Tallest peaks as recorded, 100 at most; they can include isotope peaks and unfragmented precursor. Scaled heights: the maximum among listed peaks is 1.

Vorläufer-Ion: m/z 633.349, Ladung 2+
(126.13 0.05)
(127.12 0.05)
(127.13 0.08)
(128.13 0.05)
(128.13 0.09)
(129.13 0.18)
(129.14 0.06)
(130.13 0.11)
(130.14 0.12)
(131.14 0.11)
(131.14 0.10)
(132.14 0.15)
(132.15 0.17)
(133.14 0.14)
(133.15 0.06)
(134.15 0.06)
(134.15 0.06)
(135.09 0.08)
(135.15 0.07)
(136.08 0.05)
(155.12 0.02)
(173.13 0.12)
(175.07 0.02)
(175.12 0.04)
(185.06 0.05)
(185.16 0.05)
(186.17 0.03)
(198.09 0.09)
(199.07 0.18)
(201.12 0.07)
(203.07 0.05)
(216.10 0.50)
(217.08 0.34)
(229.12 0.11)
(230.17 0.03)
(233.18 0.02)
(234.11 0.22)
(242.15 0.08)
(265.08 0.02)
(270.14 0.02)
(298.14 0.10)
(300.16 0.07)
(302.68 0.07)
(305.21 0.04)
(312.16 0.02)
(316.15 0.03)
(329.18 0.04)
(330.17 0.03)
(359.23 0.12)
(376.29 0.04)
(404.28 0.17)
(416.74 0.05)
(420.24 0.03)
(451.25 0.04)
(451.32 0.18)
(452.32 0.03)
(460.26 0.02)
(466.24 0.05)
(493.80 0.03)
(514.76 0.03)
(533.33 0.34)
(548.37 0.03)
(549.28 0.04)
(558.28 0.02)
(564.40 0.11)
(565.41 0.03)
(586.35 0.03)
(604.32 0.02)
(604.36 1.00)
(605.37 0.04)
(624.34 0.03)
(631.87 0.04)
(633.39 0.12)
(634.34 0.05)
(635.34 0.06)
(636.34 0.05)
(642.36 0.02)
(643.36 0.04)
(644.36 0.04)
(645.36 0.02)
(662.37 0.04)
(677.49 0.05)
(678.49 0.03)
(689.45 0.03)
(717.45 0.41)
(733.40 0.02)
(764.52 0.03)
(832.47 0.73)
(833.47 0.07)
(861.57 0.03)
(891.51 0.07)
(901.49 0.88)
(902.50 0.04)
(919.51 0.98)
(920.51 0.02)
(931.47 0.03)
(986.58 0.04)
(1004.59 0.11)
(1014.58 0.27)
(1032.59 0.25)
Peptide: (+304.21)-VEALDSLQS
Estimated probability: 99%
Elemental formula: C48[13C]7H93N11[15N]2O20
Calculated mass: 1264.6835 Da
Backbone bonds with an ion: 7 of 8
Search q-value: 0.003
Observed mass: 1264.683 Da
Specificity: one end was not made by the enzyme
Explained peaks: 234.11 = y2+ +QS; 404.28 = b1+ +(+304.21)-V; 533.33 = b2+ +E; 604.36 = b3+ +A; 717.45 = b4+ +L; 832.47 = b5+ +D; 919.51 = b6+ +S; 1032.59 = b7+ +L; 216.10 = y2-H2O+; 217.08 = y2-NH3+; 329.18 = y3-H2O+; 330.17 = y3-NH3+; 586.35 = b3-H2O+; 901.49 = b6-H2O+; 1014.58 = b7-H2O+; 376.29 = a1+; 689.45 = a4+; 891.51 = a6+; 1004.59 = a7+; 624.34 = prec-H2O++; 173.13 = SL-CO internal; 175.07 = DS-CO internal; 185.06 = DS-H2O internal; 201.12 = SL internal; 203.07 = DS internal; 229.12 = LD internal; 242.15 = LQ internal; 298.14 = LDS-H2O internal; 300.16 = ALD internal; 316.15 = LDS internal; 305.21 = tag ion; 126.13 = tag reporter; 127.12 = tag reporter; 127.13 = tag reporter; 128.13 = tag reporter; 128.13 = tag reporter; 129.13 = tag reporter; 129.14 = tag reporter; 130.13 = tag reporter; 130.14 = tag reporter; 131.14 = tag reporter; 131.14 = tag reporter; 132.14 = tag reporter; 132.15 = tag reporter; 133.14 = tag reporter; 133.15 = tag reporter; 134.15 = tag reporter; 134.15 = tag reporter; 135.15 = tag reporter; 605.37 = b3+ isotope; 833.47 = b5+ isotope; 902.50 = b6-H2O+ isotope; 920.51 = b6+ isotope

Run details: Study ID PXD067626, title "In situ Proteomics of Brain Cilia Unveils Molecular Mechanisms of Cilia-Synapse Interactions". Taxon: Mus musculus. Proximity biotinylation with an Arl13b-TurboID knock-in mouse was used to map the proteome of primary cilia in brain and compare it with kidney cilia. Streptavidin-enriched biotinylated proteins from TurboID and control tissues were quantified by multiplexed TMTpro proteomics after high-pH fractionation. Sample conditions: extract: streptavidin-enriched biotinylated proteins; fraction: fraction 3. Proteolysis: trypsin. Fragmentation type: HCD.